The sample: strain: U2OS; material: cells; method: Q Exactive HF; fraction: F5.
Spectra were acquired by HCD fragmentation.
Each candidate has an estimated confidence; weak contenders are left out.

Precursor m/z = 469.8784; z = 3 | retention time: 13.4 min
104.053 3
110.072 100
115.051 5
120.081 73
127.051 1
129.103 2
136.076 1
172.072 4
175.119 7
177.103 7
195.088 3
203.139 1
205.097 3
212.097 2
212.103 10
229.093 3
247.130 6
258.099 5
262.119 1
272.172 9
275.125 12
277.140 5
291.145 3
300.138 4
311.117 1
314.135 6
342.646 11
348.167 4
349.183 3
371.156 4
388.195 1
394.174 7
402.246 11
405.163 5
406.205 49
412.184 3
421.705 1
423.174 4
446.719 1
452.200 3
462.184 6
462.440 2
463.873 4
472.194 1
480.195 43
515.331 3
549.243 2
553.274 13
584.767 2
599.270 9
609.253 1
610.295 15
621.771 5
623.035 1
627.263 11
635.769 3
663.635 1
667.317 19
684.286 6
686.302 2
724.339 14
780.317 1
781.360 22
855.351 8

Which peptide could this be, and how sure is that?
HGGGGGGFGGGGFGSRS (99%)

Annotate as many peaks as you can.
ion	m/z
imm. H	110.072
int GG	115.051
imm. F	120.081
int GGG	172.072
int GF-CO	177.103
b2+	195.088
int GF	205.097
int GGGG	229.093
int GGF	262.119
y5++	277.140
b8++	314.135
b9++	342.646
y3+	349.183
b10++	371.156
y4-H2O+	388.195
b6-H2O+	405.163
y4+	406.205
b6+	423.174
a7+	452.200
b7-H2O+	462.184
precursor-H2O+++	463.873
b7+	480.195
y5+	553.274
a8+	599.270
b8-H2O+	609.253
y6+	610.295
b8+	627.263
y7+	667.317
b9+	684.286
y8+	724.339
b11-H2O+	780.317
y9+	781.360
b12+	855.351

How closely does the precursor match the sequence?
The m/z should be 469.8765 in theory, so the error is +4.1 ppm.

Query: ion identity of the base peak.
The m/z 110.072 peak is imm. H, meaning the immonium ion of histidine.

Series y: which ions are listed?
y3, y4, y5, y6, y7, y8 and y9.

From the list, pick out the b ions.
b2, b6, b7, b8, b9, b10 and b12.